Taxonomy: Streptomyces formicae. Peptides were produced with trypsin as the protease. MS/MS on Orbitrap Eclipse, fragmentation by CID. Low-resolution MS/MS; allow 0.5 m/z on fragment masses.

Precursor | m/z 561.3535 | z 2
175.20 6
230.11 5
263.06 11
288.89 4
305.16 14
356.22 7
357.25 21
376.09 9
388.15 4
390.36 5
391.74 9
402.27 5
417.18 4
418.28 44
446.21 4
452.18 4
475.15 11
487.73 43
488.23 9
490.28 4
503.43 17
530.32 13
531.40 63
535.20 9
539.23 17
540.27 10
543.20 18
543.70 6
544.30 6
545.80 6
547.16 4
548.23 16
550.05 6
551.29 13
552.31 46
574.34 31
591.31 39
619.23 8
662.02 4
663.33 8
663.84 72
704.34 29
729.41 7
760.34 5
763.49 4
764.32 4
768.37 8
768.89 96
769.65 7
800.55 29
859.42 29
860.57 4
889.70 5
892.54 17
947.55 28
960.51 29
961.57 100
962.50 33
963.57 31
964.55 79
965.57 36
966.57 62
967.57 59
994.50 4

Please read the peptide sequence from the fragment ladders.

The precursor appears at m/z 561.3535 with charge 2+; its neutral mass is 1120.692 Da.

y series from the C-terminal end, starting value H2O + H+ (19.018):
y1 175.20: +156.18 = R
y? 591.31: +416.11 = an unresolved gap
y? 704.34: +113.03 = L/I
From: last y ion; to: whole peptide (MH+); difference: 417.36 = L/I with the terminal +304.21

In the b series, reading runs from the N-terminus and begins at a proton (1.007):
b1 418.28: +417.27 = L/I with the terminal +304.21
b2 531.40: +113.12 = L/I
b4 729.41: +198.01 = perhaps P + T, or V + V (order unknown)
b5 800.55: +71.14 = A
b6 947.55: +147.00 = F
Spacing between the final b ion and MH+ minus water: 156.14 = R

Reading, N- to C-terminus: [TMTpro]-LL(198.01 Da)AFR (unresolved stretches are given as masses). L = Leu or Ile.

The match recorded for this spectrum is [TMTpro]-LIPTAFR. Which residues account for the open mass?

PT weighs 198.100, for the gap of 198.01.
The peptide's calculated mass is 1120.693 Da.

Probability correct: 0.98
Identified fragments: 175.20 (y1), 591.31 (y5), 704.34 (y6), 418.28 (b1), 531.40 (b2), 729.41 (b4), 800.55 (b5), 947.55 (b6), 305.16 (y2-NH3), 376.09 (y3-NH3), 390.36 (a1), 503.43 (a2), 552.31 (p-H2O²⁺)